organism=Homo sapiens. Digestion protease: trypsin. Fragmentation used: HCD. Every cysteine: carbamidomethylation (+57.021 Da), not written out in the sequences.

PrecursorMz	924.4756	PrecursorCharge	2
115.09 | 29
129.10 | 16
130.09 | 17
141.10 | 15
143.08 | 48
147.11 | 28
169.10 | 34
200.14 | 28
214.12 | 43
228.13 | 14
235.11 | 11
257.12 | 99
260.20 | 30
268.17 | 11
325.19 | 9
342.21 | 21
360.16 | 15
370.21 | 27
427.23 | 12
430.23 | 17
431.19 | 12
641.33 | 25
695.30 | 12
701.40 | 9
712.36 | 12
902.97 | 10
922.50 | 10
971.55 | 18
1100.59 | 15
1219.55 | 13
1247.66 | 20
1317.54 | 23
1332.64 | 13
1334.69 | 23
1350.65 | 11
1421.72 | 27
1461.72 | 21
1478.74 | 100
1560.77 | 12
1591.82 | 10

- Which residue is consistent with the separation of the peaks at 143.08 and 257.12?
  Gap: 114.04 | Match: asparagine (N) | Residue mass: 114.04

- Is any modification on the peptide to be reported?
  Yes, the peptide carries carbamylation on the N-terminus.

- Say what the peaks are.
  {"y1 +K": 147.11, "y2 +L": 260.20, "y6": 701.40, "y8 +NR": 971.55, "y9 +E": 1100.59, "y10 +F": 1247.66, "y11 +S": 1334.69, "y12 +S": 1421.72, "y13 +G": 1478.74, "y14 +I": 1591.82, "b1 +(carb)-V": 143.08, "b2 +N": 257.12, "b3 +I": 370.21, "b4 +G": 427.23, "y1-H2O": 129.10, "y1-NH3": 130.09, "y13-NH3": 1461.72, "a1": 115.09, "a3": 342.21, "int NI-CO": 200.14, "int NV": 214.12, "int NI": 228.13, "int SF": 235.11}

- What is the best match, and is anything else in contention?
  (carb)-VNIGSSFENRPMNVLK, high

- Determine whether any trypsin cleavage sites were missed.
  No.

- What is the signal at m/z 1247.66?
  m/z: 1247.66 | Ion: y10 | Description: the last 10 residues (FENRPMNVLK), charge 1+

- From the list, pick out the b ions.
  b1, b2, b3 and b4.

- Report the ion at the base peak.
  The peak at m/z 1478.74 is assigned to y13, which represents the last 13 residues (GSSFENRPMNVLK), charge 1+.